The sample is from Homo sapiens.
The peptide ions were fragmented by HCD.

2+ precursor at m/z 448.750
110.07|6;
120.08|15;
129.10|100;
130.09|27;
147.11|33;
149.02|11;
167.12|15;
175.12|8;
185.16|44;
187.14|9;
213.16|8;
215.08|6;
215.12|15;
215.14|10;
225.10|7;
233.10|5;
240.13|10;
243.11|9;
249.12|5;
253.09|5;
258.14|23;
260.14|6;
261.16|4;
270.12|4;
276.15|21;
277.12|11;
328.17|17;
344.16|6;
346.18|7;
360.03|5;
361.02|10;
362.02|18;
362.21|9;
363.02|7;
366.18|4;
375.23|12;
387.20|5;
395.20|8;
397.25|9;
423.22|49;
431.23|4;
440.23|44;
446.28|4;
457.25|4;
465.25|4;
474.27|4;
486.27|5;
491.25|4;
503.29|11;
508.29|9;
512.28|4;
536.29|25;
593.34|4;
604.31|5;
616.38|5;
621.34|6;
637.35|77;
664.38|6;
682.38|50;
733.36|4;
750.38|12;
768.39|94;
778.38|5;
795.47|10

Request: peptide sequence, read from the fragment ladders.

The precursor, m/z 448.750 with charge state 2+, has neutral mass 895.485 Da.

y ladder as read from the C-terminus, with water plus a proton (19.018) as the base:
y1 147.11: +128.09 = K
y2 276.15: +129.04 = E
y3 423.22: +147.07 = F
y5 637.35: +214.13 = a gap (could be L/I + T, in either order)
y6 768.39: +131.04 = M
The gap from the last y ion to the whole peptide (MH+) is 128.10, which corresponds to K

b ladder from the N-terminus, baseline proton = 1.007:
b2 260.14: +259.13 = a gap (could be K + M, in either order)
b4 474.27: +214.13 = a gap (could be L/I + T, in either order)
b5 621.34: +147.07 = F
b6 750.38: +129.04 = E
Spacing between the final b ion and MH+ minus water: 128.10 = K

These singly charged ions give only part of the sequence: KM(214.13 Da)FEK.

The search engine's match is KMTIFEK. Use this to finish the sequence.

Gap 214.13 -> TI (214.132)
Total: 895.484 Da calculated, 895.485 Da from the precursor.

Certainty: 90%
What each peak is: {"y1": 147.11, "y2": 276.15, "y3": 423.22, "y5": 637.35, "y6": 768.39, "b2": 260.14, "b4": 474.27, "b5": 621.34, "b6": 750.38, "y1-H2O": 129.10, "y1-NH3": 130.09, "y2-H2O": 258.14, "b2-NH3": 243.11, "b3-NH3": 344.16, "b4-NH3": 457.25, "b5-NH3": 604.31, "b6-NH3": 733.36, "a4": 446.28, "a5": 593.34, "precursor-NH3++": 440.23, "internal TI-CO": 187.14, "internal MT-H2O": 215.08, "internal TI": 215.14, "internal MT": 233.10, "internal FE-CO": 249.12, "internal IF": 261.16, "internal FE": 277.12, "internal MTI-H2O": 328.17, "internal MTI": 346.18, "internal TIF": 362.21, "internal TIFE": 491.25, "imm. F": 120.08}